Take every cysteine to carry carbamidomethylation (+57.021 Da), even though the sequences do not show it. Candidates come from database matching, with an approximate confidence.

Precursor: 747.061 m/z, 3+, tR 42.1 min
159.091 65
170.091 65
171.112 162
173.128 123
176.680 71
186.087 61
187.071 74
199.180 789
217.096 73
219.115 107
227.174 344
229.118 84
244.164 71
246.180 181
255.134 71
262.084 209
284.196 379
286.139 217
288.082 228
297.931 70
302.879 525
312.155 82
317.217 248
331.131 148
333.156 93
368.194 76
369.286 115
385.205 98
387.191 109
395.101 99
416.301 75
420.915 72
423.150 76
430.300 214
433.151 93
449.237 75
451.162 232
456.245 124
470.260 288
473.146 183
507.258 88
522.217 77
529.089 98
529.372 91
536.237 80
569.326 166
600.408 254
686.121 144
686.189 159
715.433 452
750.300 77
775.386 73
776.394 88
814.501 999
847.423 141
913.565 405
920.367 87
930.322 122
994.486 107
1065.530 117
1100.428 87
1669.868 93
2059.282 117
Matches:
1) IIGIN[Deamidated]GDYFANM[Oxidation]VVDAVLAVK (confidence 95%)
Modified residues: deamidation on N5 and oxidation on M12; Intensity explained: 58%; Bonds covered: 14 of 20; Taxon: Mus musculus; Residues the ladder does not order: I4-G6, D7-Y8, N11-M12, V20-K21
Assignments: 171.112 (IG internal); 186.087 (AN internal); 187.071 (DA internal); 199.180 (a2); 227.174 (b2); 229.118 (IN[Deamidated] internal); 246.180 (y2); 262.084 (NM[Oxidation] internal); 284.196 (b3); 286.139 (GIN[Deamidated] internal); 288.082 (N[Deamidated]GD internal); 317.217 (y3); 333.156 (FAN internal); 385.205 (VVDA internal); 430.300 (y4); 529.372 (y5); 569.326 (b6); 600.408 (y6); 715.433 (y7); 814.501 (y8); 847.423 (b8); 913.565 (y9); 994.486 (b9); 1065.530 (b10)

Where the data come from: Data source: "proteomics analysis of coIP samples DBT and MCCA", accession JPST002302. Material from Mus musculus was analysed. Recorded for this sample: genotype: wild type; treatment: anti-MCCA antibody pull-down. Digest: trypsin. Fragmentation was carried out by HCD, with Q Exactive as the instrument.